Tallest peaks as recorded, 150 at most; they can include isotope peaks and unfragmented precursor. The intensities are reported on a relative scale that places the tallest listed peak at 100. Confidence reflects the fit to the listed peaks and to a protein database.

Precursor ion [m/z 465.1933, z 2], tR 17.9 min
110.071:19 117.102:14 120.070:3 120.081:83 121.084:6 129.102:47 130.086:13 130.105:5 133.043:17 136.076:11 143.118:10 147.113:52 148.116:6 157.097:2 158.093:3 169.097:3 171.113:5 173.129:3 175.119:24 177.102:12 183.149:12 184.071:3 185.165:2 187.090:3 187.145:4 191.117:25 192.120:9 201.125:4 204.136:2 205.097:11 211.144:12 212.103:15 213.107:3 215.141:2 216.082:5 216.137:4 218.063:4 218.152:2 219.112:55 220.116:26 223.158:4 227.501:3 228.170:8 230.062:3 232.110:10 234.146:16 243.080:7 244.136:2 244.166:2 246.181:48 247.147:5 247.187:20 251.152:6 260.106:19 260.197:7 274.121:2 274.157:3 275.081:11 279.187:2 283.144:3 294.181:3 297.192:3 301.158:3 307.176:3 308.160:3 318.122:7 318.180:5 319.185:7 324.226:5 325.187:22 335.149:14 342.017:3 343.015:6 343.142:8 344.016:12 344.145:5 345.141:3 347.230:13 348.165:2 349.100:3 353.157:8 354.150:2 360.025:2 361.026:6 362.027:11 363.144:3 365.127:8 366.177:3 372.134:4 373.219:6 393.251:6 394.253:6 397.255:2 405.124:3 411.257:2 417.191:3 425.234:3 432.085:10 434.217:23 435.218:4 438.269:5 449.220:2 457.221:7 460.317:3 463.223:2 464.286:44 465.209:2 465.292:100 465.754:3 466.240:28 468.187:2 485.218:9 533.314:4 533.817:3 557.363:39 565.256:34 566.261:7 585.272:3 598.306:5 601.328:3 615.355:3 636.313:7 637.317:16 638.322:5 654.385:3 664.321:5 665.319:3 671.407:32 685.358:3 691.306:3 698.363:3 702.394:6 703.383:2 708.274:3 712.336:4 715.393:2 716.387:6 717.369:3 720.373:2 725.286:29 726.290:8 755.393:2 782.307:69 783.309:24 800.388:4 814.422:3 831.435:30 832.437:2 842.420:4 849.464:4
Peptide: FGC[+57.0215]MVC[+57.0215]R - 99%
Calculated monoisotopic mass: 928.3717 Da
Mass error: +0.3 ppm
Matched intensity: 25%
Backbone bonds with an ion: 6 of 6
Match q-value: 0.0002
Protein match: Prostamide/prostaglandin F synthase (PRXL2B, Q58CY6)
Measured neutral mass: 928.372 Da
Stretches of unproven order: none
Fragment ions:
  120.081 immonium F
  121.084 immonium F iso1
  133.043 immonium C(cam)
  158.093 y1-NH3
  175.119 y1
  177.102 a2
  205.097 b2
  318.122 y2-NH3
  335.149 y2
  349.100 internal GC[+57.0215]M
  363.144 y5++
  365.127 b3
  417.191 y3-NH3
  434.217 y3
  435.218 y3 iso1
  565.256 y4
  566.261 y4 iso1
  725.286 y5
  726.290 y5 iso1
  782.307 y6
  783.309 y6 iso1

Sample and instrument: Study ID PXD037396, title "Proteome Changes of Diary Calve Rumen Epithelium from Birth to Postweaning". The sample material stems from Bos taurus. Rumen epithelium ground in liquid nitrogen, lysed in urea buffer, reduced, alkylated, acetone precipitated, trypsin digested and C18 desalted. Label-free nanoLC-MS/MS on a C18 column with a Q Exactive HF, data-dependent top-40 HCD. Recorded for this sample: strain: Holstein; material: rumen epithelium. Enzyme: trypsin. Fragmentation by HCD; spectra measured on Q Exactive HF.